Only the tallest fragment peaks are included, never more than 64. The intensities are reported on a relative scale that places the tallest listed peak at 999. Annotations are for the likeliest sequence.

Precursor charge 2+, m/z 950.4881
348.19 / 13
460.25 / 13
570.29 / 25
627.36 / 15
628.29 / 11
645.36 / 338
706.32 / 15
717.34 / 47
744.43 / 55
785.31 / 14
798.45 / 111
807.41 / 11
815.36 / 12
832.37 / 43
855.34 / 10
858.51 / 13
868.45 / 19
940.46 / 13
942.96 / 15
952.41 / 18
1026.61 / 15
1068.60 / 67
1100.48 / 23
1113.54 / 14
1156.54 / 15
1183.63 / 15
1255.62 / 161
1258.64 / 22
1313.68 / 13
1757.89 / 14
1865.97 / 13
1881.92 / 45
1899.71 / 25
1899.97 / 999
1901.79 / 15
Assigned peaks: 348.19 [y3 +SNK]; 645.36 [y6 +PSI]; 744.43 [y7 +V]; 1068.60 [y10 +PNL]; 1183.63 [y11 +D]; 807.41 [y14++ +TK(lac)E]; 1757.89 [y16 +SG]; 717.34 [b7]; 832.37 [b8 +D]; 1156.54 [b11 +PNL]; 1255.62 [b12 +V]; 627.36 [y6-H2O]; 570.29 [b6-H2O]; 1899.97 [precursor]
Leading candidate: AASGTK(lac)EDPNLVPSISNK (low)

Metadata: The sample comes from Mus musculus. enzyme=trypsin. MS/MS acquired on timsTOF Pro. Fragments with a clear isotope pattern were recalculated as singly charged ions.